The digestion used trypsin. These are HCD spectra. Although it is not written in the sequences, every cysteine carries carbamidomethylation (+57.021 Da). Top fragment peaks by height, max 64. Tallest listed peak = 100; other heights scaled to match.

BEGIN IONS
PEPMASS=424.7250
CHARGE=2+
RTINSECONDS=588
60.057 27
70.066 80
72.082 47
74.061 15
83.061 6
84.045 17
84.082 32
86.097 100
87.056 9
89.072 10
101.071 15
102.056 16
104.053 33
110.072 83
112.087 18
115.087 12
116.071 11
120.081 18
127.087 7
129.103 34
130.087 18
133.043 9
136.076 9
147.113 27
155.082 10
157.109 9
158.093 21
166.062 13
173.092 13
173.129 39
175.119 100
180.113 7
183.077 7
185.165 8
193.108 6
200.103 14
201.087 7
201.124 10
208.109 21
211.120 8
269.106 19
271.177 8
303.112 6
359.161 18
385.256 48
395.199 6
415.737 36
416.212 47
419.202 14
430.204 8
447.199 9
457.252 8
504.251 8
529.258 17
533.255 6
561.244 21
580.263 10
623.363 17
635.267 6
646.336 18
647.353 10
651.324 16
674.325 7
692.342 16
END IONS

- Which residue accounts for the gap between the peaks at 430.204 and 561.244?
  That is a gap of 131.040, so it matches methionine (M) (residue mass 131.040).

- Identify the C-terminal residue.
  Arginine (R).

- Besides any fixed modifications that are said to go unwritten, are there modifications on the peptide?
  No, there is none to report.

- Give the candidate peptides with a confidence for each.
  RGESMLR
Probability: 0.90

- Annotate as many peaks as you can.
  86.10 is Imm-L/I; 175.12 is y1; 416.21 is prec-NH3++; 104.05 is Imm-M; 561.24 is b5; 158.09 is y1-NH3; 646.34 is a6; 112.09 is Imm-R-NH3; 84.05 is Imm-E-H2O; 692.34 is y6; 102.06 is Imm-E; 157.11 is y1-H2O; 271.18 is y2-NH3; 430.20 is b4; 674.33 is b6

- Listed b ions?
  b4, b5 and b6.

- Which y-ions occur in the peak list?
  y1 and y6.

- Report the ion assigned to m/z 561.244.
  m/z 561.244 is labelled b5, which refers to the first 5 residues (RGESM), charge 1+.

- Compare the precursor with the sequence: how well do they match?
  m/z calculated: 424.7240. Resulting error: +2.4 ppm.